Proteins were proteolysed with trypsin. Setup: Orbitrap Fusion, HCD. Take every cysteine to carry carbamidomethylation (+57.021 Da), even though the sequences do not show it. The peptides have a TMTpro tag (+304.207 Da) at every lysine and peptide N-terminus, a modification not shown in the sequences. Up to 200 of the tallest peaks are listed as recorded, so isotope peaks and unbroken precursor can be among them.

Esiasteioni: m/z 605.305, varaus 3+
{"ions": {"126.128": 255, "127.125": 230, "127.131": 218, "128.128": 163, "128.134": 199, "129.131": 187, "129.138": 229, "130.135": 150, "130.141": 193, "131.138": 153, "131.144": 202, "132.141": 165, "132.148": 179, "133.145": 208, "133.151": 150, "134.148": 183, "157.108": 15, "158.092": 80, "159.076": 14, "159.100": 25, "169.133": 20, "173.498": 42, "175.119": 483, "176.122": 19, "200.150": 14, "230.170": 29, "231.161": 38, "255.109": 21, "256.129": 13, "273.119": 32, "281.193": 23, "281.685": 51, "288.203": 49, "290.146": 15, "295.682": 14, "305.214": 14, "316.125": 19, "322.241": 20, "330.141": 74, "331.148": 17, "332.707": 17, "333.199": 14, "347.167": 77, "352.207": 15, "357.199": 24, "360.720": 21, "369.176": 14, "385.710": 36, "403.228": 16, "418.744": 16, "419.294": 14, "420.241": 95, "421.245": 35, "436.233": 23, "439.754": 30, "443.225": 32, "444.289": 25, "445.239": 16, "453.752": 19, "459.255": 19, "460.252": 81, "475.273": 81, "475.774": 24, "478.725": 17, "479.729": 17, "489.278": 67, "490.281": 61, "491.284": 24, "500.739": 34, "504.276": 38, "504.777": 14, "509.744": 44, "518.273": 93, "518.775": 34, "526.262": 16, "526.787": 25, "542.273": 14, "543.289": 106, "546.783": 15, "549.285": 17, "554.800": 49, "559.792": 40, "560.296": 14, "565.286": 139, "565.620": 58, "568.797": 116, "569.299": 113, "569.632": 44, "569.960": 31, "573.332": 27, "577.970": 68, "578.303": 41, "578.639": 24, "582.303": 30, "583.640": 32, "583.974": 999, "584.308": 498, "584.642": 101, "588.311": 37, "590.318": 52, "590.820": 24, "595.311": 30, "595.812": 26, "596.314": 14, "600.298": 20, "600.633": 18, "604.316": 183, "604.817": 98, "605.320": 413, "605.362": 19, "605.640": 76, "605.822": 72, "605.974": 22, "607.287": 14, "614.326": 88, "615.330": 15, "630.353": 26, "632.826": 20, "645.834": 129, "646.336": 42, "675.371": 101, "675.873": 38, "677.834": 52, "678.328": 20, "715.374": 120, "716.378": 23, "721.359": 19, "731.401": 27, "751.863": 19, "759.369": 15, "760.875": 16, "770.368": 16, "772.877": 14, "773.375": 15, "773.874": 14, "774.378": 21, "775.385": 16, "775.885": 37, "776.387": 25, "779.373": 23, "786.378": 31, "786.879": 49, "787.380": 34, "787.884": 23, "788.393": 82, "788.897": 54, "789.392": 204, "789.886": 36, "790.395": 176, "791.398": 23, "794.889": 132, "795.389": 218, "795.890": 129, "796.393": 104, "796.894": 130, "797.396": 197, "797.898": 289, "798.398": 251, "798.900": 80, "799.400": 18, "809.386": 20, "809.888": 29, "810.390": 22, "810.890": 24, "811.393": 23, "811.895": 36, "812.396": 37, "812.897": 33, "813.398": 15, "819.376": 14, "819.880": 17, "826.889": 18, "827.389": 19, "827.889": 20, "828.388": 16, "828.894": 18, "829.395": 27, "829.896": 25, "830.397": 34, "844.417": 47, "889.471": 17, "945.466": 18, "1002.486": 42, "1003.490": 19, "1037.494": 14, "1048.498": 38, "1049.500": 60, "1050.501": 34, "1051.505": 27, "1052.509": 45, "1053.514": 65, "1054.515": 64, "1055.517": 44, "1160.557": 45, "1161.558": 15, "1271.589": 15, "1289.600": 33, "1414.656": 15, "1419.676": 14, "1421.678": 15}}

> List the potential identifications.
REGTGTETAM(ox)IGDR
Reliability: high, 99%

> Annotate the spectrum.
126.128 (reporter), 127.125 (reporter), 127.131 (reporter), 128.128 (reporter), 128.134 (reporter), 129.131 (reporter), 129.138 (reporter), 130.135 (reporter), 130.141 (reporter), 131.138 (reporter), 131.144 (reporter), 132.141 (reporter), 132.148 (reporter), 133.145 (reporter), 133.151 (reporter), 134.148 (reporter), 157.108 (y1-H2O), 158.092 (y1-NH3), 175.119 (y1), 176.122 (y1 13C), 231.161 (b1++), 273.119 (y2-NH3), 290.146 (y2), 295.682 (b2++), 305.214 (cleaved tag), 330.141 (y3-NH3), 347.167 (y3), 403.228 (b5++), 443.225 (y4-NH3), 445.239 (b6-NH3++), 453.752 (b6++), 460.252 (y4), 518.273 (b7++), 518.775 (b7++ 13C), 543.289 (y5-CH4SO), 559.792 (b8-H2O++), 560.296 (b8-H2O++ 13C), 568.797 (b8++), 569.299 (b8++ 13C), 573.332 (b2-NH3), 583.974 (precursor-CH4SO+++), 584.308 (precursor-CH4SO+++ 13C), 584.642 (precursor-CH4SO+++ 13C2), 595.311 (b9-H2O++), 595.812 (b9-H2O++ 13C), 596.314 (b9-H2O++ 13C2), 607.287 (y5), 614.326 (y6-CH4SO), 615.330 (y6-CH4SO 13C), 630.353 (b3-NH3), 677.834 (b10++), 715.374 (y7-CH4SO), 716.378 (y7-CH4SO 13C), 731.401 (b4-NH3), 779.373 (y7), 844.417 (y8-CH4SO), 889.471 (b6-NH3), 945.466 (y9-CH4SO), 1002.486 (y10-CH4SO), 1003.490 (y10-CH4SO 13C), 1160.557 (y12-CH4SO), 1161.558 (y12-CH4SO 13C), 1289.600 (y13-CH4SO)